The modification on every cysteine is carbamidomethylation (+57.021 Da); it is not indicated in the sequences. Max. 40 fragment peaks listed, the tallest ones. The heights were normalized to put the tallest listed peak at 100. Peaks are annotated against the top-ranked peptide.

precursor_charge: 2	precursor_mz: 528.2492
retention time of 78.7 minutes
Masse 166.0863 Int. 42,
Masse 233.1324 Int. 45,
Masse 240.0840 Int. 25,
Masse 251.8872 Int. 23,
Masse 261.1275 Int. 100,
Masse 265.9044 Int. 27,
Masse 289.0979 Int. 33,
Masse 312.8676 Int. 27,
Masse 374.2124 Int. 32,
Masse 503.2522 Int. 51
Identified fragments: 166.0863 = y1; 233.1324 = a2; 261.1275 = b2; 289.0979 = internal CQ; 374.2124 = b3; 503.2522 = b4
Ranked matches:
  M[Oxidation]LLEVCQF [firm]
Mass error: +1.0 ppm; Intensity explained: 75%; Bond coverage: 4 of 7; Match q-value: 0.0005; Organism: Homo sapiens; Specificity: one end was not made by the enzyme; Residues whose order the peaks leave open: M1-L2, V5-Q7

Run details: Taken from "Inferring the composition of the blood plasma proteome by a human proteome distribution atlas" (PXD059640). The sample was sourced from Homo sapiens. Digest: trypsin. Peptides were fragmented with HCD and the spectra were recorded on Q Exactive.